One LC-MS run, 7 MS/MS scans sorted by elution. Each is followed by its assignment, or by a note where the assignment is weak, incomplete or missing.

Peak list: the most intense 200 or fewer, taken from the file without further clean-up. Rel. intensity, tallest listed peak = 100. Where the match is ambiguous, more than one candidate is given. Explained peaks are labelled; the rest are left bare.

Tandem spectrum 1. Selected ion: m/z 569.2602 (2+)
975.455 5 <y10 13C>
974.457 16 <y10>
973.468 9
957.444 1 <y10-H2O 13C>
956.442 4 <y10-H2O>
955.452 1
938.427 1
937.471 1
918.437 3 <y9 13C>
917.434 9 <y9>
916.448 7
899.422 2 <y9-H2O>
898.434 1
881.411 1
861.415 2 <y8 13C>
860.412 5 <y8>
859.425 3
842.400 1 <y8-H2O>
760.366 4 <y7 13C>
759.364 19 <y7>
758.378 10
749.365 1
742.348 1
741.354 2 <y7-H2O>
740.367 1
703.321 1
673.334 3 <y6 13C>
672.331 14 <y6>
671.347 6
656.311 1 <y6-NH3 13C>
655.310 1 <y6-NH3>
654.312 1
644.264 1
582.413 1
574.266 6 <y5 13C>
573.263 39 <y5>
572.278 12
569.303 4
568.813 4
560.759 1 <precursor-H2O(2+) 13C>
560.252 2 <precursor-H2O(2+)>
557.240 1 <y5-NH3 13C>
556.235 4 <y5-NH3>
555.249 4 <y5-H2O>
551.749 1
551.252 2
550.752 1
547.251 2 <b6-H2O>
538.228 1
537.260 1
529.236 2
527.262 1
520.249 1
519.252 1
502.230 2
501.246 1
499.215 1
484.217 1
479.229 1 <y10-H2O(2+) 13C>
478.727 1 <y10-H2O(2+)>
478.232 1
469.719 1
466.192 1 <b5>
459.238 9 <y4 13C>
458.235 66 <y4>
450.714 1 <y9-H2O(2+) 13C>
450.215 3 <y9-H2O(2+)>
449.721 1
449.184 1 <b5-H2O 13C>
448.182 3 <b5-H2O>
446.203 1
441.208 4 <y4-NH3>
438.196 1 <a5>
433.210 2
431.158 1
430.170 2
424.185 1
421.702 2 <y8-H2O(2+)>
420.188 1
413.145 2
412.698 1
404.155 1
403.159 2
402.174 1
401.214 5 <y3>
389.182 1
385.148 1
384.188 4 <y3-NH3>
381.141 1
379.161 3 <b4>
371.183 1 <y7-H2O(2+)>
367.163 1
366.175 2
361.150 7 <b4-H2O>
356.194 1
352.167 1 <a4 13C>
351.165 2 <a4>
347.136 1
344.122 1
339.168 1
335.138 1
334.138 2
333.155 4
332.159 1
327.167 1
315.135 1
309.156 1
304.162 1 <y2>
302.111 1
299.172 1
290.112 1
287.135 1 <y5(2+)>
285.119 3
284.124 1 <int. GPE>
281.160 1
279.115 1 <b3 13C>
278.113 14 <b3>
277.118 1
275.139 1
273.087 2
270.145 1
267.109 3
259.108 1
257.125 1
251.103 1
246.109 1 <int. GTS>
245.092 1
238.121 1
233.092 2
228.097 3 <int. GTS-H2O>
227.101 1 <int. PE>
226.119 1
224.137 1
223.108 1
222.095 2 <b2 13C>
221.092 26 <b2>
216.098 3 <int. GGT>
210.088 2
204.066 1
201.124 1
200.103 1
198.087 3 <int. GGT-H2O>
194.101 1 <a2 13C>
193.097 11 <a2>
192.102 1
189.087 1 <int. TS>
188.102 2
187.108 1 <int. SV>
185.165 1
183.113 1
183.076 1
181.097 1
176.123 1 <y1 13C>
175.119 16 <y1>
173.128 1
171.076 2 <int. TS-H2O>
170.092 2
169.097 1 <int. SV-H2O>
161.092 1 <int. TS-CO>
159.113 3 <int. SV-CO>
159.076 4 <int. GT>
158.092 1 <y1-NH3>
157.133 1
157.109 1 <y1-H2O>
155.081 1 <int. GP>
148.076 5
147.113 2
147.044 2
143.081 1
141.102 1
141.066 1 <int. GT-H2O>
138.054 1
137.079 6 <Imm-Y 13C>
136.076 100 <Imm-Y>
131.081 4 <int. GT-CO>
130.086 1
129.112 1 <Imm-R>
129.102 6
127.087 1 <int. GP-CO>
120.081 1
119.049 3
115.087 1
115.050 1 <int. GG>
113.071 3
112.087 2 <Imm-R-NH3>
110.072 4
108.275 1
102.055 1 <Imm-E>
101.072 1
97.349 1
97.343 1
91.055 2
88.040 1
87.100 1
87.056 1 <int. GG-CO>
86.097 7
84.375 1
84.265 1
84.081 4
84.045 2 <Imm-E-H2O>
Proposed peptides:
- YGGTSVN(+0.98)GPER (99%)

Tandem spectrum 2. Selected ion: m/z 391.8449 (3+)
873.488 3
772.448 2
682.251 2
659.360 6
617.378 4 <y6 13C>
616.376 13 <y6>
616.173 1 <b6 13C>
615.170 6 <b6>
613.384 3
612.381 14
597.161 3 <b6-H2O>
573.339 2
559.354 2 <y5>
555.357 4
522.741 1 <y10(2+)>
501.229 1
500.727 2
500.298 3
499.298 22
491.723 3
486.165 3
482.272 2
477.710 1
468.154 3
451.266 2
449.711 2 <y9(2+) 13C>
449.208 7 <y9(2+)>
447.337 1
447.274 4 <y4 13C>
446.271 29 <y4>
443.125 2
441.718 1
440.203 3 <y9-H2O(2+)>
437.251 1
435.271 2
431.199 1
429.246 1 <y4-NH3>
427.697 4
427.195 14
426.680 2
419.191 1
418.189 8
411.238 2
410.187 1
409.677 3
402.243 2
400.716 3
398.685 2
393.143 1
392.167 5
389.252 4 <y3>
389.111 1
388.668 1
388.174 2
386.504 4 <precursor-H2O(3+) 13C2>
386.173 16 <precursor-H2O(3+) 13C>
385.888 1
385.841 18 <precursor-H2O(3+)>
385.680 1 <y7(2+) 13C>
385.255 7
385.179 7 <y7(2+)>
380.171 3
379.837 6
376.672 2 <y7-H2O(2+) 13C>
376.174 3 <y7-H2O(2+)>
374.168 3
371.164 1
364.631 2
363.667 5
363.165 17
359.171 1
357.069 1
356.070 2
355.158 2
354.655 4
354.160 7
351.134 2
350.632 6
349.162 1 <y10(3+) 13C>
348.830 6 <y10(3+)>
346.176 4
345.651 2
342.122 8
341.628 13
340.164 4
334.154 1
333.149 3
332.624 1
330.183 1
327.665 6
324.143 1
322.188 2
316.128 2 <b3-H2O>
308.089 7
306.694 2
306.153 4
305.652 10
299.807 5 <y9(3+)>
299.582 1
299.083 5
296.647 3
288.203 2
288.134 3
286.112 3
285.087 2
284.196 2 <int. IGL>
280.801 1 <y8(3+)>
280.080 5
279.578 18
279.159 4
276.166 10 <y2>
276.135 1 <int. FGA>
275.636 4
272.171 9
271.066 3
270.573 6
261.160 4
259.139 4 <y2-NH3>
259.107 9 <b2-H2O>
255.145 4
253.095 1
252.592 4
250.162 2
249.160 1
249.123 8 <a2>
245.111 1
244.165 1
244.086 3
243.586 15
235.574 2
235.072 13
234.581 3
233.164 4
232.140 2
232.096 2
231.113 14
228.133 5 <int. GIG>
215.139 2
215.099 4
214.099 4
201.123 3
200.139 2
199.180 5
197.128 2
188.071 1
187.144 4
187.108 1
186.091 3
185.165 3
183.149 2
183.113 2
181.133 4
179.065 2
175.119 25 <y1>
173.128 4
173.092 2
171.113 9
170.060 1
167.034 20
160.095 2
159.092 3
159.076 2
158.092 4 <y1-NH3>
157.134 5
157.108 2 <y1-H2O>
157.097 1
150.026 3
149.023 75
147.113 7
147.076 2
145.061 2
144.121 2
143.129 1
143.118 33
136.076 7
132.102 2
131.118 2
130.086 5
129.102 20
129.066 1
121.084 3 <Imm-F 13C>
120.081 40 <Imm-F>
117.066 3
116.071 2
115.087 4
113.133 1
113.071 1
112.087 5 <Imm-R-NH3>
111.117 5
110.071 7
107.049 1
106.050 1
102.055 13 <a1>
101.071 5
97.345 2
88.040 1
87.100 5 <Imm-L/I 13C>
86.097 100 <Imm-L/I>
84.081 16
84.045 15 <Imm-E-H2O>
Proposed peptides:
- EFGADGIGLTR, carrying a calcium ion in place of two protons (+37.947 Da) at an undetermined site (90%)

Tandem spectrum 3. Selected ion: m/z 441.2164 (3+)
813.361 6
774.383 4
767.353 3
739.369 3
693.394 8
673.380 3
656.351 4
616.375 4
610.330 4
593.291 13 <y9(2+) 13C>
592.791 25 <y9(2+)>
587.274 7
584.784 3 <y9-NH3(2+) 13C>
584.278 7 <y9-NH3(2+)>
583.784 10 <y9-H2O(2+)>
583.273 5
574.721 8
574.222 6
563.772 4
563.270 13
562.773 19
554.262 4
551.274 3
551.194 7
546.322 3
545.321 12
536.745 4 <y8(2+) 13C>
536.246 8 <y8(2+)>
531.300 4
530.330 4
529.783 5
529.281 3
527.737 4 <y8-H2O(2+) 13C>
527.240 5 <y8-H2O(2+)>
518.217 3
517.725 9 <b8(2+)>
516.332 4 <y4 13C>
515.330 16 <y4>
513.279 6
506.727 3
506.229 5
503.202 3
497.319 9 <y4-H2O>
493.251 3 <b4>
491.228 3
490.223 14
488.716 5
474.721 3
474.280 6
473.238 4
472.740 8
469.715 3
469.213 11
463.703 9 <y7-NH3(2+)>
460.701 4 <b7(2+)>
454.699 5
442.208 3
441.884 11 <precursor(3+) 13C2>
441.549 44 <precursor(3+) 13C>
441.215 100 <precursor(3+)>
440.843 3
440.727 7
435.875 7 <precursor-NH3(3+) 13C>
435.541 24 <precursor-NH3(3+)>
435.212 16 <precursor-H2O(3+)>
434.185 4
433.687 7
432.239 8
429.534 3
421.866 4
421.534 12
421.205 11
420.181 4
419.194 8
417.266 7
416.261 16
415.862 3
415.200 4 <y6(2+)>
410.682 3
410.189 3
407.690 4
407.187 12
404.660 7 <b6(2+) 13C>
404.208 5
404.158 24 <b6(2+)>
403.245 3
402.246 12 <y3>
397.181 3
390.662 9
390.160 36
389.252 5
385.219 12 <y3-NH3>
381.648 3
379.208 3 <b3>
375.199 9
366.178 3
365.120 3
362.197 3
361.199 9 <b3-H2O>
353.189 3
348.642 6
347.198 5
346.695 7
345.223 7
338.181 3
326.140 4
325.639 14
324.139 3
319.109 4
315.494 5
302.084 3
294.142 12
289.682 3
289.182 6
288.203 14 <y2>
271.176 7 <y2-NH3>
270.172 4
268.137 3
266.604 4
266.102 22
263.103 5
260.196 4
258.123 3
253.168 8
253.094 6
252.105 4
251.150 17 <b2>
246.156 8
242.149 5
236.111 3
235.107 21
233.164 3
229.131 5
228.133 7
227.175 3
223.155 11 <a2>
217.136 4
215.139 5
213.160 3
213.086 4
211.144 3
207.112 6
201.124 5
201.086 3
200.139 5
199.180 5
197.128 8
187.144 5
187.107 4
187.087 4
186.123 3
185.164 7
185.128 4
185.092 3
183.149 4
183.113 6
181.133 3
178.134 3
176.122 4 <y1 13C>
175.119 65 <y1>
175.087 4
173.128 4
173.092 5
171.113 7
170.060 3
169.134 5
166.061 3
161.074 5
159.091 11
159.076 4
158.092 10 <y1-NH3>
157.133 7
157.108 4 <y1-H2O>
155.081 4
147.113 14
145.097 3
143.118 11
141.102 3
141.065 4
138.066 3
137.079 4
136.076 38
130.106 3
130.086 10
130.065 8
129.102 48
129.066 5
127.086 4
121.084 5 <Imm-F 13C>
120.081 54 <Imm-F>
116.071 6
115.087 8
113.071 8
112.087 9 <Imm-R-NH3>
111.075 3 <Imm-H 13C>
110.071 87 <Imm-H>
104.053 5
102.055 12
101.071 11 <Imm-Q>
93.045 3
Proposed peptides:
- HLQNFELNLR with a calcium ion in place of two protons (+37.947 Da); the site is not settled (90%)

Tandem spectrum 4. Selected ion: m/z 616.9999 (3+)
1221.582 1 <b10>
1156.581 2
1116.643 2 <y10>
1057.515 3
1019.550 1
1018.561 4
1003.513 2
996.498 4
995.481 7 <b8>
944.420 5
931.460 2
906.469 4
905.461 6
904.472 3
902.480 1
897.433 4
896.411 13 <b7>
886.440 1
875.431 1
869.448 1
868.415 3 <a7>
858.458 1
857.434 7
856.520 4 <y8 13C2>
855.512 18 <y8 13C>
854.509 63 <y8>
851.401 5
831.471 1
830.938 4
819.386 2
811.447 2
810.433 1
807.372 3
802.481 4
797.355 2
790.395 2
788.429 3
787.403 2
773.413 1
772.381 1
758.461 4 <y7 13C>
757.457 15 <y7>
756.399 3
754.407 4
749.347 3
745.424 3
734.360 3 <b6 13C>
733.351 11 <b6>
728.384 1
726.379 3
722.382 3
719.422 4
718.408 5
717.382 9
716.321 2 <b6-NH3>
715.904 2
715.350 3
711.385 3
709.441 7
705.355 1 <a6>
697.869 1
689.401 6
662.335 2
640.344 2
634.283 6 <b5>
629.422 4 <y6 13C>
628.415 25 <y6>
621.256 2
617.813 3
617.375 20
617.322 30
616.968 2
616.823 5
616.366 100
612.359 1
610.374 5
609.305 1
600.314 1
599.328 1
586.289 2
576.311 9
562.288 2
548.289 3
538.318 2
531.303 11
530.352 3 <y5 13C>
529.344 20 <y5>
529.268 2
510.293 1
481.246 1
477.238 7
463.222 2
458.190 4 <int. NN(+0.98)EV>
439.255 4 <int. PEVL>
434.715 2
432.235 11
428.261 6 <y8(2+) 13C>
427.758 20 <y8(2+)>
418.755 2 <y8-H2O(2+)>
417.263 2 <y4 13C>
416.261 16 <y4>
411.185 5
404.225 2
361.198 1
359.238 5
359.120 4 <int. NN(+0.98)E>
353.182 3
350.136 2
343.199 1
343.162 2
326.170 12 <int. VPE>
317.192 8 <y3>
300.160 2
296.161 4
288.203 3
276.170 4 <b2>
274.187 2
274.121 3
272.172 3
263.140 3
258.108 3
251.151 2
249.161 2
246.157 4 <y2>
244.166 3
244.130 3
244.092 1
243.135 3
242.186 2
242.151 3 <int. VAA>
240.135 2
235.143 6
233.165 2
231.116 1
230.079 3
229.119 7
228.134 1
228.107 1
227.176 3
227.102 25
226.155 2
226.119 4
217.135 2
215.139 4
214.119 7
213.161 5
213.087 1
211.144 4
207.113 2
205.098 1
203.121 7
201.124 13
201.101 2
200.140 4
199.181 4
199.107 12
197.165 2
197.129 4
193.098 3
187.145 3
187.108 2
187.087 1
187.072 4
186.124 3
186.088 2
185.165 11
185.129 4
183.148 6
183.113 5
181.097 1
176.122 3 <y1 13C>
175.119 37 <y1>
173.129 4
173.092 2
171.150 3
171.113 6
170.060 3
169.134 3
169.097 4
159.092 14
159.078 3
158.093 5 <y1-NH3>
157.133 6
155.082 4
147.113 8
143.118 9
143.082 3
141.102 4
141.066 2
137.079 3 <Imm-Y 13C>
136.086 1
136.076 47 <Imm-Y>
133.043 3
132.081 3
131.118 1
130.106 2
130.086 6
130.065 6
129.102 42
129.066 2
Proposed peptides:
- FKNN(+0.98)EVYVPEVLVAAR (50%)
- FKN(+0.98)NEVYVPEVLVAAR (45%)
The peaks do not settle the modification site.

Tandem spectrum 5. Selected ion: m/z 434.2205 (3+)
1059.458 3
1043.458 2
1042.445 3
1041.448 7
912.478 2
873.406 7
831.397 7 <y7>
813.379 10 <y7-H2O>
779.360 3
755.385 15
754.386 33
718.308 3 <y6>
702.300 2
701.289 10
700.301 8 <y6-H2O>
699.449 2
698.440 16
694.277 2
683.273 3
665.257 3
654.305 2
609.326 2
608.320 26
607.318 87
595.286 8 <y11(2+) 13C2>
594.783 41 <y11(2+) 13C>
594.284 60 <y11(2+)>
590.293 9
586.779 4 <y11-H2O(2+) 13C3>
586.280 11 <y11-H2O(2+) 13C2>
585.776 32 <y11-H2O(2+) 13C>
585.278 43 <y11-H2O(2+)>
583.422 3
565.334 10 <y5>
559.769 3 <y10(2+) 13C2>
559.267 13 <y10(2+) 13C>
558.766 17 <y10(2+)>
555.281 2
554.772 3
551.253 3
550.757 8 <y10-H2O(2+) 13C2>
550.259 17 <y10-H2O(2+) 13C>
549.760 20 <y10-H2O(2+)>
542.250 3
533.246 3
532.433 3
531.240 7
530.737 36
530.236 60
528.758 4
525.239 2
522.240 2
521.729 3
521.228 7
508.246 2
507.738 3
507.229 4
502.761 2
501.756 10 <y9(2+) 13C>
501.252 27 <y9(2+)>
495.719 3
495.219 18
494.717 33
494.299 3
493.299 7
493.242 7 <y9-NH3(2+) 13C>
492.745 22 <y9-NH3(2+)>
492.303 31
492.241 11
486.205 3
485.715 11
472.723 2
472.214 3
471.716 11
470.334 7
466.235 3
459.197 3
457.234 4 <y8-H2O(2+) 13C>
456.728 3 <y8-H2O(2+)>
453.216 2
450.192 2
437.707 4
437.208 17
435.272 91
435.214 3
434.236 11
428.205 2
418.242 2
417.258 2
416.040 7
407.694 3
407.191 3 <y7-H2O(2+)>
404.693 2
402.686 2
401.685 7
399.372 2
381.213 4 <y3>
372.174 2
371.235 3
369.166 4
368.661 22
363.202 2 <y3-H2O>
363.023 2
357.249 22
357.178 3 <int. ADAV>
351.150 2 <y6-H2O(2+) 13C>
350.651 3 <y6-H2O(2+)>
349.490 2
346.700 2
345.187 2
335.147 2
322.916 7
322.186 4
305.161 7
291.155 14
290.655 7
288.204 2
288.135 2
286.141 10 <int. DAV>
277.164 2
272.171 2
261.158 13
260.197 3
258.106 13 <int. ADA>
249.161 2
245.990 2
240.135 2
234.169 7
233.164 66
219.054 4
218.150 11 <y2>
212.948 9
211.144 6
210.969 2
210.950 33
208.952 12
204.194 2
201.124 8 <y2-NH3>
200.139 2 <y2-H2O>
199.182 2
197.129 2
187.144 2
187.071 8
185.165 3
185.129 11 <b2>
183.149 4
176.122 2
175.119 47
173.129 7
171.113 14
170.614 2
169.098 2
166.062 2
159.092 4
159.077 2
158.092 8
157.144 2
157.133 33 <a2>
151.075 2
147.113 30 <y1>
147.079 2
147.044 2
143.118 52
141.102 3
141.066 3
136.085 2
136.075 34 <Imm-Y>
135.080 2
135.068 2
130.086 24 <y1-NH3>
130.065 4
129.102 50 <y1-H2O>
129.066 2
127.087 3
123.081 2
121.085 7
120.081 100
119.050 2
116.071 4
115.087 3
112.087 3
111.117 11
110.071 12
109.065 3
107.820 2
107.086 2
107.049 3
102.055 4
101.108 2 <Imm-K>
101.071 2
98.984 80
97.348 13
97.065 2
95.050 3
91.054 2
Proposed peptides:
- IADAVLDAIYAK, carrying a calcium ion in place of two protons (+37.947 Da) at an undetermined site (90%)

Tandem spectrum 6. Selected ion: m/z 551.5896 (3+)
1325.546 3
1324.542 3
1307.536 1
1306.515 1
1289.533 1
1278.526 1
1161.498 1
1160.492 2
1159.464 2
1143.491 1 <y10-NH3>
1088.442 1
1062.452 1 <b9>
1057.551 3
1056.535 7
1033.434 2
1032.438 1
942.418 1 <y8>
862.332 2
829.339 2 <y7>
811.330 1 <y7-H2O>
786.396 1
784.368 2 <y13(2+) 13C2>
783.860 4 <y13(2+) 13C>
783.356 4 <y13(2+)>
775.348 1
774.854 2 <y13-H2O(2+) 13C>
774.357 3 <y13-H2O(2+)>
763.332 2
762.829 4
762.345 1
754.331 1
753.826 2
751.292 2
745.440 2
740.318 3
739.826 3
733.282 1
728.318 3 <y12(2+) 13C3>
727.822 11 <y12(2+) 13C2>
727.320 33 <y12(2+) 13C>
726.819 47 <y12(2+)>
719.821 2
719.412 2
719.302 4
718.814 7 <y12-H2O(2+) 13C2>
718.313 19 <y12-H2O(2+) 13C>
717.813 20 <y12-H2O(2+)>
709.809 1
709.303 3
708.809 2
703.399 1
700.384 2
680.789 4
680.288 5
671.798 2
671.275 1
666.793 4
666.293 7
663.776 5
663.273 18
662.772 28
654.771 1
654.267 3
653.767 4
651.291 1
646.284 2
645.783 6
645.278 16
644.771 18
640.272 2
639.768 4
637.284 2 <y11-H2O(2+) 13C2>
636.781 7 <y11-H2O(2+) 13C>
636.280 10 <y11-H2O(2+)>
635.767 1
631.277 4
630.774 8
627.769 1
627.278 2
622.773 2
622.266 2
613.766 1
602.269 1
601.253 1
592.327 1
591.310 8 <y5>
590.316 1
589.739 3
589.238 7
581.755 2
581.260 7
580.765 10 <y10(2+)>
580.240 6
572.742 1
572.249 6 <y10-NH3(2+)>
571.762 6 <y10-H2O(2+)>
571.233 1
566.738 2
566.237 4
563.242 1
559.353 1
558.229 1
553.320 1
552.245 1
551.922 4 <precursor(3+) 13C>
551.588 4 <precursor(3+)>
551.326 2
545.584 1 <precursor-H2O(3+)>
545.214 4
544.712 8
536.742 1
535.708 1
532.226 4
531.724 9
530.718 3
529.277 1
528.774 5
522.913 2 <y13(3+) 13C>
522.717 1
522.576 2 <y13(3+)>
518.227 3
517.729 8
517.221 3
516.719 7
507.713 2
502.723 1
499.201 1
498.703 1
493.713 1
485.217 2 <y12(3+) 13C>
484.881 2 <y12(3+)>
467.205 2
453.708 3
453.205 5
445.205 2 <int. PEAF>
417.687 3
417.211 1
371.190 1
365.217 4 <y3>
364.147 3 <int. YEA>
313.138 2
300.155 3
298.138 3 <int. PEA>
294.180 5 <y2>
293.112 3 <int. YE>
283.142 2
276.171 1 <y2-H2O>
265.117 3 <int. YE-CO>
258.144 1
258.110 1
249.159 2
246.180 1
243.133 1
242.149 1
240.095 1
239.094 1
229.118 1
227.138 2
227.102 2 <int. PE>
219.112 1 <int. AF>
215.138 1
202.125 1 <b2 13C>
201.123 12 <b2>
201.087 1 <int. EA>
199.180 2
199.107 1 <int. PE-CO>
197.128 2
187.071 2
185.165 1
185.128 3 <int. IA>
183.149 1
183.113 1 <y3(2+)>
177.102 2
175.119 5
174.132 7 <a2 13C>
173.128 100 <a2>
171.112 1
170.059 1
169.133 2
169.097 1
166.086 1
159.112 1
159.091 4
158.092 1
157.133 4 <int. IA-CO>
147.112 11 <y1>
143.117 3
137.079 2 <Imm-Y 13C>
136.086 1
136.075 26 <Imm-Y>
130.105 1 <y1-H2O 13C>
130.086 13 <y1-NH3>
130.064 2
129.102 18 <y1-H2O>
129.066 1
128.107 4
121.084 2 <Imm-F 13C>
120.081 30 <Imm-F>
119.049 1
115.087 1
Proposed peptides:
- SLYEAFIAEPEAFK + a calcium ion in place of two protons (+37.947 Da) (site open) (90%)

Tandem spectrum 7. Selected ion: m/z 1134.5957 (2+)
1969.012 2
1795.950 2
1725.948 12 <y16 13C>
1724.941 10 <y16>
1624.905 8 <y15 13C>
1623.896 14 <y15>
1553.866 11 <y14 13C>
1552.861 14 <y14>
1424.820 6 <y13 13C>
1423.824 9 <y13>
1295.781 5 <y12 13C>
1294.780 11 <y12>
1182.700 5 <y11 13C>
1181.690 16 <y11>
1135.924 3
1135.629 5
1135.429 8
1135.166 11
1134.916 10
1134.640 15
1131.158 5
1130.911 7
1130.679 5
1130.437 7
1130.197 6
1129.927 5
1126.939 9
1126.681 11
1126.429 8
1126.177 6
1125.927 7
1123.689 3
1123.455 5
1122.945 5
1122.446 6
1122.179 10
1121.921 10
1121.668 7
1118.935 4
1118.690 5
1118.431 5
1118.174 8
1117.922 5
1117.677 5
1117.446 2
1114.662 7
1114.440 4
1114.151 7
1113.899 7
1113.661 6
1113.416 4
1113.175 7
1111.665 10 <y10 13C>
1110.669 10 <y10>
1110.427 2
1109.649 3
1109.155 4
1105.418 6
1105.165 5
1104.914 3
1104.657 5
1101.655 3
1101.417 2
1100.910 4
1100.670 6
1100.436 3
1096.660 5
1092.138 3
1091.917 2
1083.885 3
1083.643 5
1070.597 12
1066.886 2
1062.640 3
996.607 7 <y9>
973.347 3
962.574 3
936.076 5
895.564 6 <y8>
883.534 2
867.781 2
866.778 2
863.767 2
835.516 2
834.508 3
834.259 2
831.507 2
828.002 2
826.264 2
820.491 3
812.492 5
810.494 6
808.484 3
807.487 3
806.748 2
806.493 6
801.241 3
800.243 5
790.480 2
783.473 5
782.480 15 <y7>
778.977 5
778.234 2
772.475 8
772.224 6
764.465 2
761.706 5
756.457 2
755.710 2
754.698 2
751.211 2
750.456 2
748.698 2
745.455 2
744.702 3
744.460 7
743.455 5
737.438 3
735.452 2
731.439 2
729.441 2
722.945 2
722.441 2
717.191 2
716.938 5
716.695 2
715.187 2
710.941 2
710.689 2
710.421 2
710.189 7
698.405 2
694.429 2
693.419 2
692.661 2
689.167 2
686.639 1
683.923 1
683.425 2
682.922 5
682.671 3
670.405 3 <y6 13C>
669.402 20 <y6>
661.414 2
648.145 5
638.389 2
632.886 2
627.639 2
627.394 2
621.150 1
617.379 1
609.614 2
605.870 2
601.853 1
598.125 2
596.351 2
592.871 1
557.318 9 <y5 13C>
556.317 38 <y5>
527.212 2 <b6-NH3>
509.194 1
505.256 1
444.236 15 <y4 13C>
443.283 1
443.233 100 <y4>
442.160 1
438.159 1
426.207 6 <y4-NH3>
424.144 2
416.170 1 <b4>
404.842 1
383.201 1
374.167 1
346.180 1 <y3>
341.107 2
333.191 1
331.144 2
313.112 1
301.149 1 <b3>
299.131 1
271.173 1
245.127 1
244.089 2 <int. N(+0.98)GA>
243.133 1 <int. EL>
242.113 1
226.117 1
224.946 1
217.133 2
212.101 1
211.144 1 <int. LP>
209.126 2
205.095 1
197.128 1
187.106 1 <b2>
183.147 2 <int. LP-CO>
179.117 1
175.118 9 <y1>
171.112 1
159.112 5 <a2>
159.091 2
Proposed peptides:
- SVNN(+0.98)GATAEELANTLLLLPGNR (75%)
- SVN(+0.98)NGATAEELANTLLLLPGNR (15%)

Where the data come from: The sample is from Moorella thermoacetica ATCC 39073. The study asks how sporulation temperature affects the structure and protein composition of Moorella thermoacetica spores. Spores were produced at the optimal (55 °C) or low-limit (45 °C) temperature, and total spore protein extracts were compared by label-free shotgun proteomics on three biological replicates per temperature. Recorded for this sample: strain: ATCC 39073; material: spores; treatment: sporulation at 55 °C; medium: meat liver agar; extract: total spore protein extract. Protease: trypsin. Mass spectrometer: Exactive Plus. Fragmentation method: HCD.